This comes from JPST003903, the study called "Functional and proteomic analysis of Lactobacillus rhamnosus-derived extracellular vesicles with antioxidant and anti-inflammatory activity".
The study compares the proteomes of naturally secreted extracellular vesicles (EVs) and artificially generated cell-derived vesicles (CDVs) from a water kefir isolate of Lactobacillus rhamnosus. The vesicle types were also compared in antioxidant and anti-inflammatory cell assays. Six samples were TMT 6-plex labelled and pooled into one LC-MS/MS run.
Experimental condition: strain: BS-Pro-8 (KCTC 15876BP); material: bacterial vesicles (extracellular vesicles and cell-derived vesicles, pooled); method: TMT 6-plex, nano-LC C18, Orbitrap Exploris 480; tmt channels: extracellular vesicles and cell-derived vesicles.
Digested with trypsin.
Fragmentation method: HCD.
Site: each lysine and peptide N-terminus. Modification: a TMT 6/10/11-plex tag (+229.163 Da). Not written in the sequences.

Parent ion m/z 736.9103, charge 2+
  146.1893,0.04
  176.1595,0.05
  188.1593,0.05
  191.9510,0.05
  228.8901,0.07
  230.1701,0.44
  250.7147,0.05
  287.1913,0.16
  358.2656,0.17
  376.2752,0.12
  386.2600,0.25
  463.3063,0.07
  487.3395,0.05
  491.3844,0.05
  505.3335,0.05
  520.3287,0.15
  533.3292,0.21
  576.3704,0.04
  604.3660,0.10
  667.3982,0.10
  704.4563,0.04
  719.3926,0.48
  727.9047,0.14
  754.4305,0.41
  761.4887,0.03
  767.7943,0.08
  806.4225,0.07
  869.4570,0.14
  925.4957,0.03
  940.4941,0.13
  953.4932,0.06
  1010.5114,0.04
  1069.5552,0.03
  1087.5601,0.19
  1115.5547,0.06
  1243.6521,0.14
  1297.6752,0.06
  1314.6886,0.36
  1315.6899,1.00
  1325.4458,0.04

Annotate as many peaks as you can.
- y1, 376.2752
- y2, 463.3063
- y3, 520.3287
- y4, 667.3982
- y5, 754.4305
- y6, 869.4570
- y7, 940.4941
- y8, 1087.5601
- b1, 287.1913
- b2, 386.2600
- b3, 533.3292
- b4, 604.3660
- b5, 719.3926
- b6, 806.4225
- b7, 953.4932
- b8, 1010.5114
- y8-H2O, 1069.5552
- a2, 358.2656
- a3, 505.3335
- a4, 576.3704
- a7, 925.4957
- parent-H2O++, 727.9047
- tag ion, 230.1701

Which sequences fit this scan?
GVFADSFGSK, probability 0.99

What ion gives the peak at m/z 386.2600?
m/z 386.2600 represents b2, namely the first 2 residues (GV), charge 1+.

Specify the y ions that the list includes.
y1, y2, y3, y4, y5, y6, y7 and y8.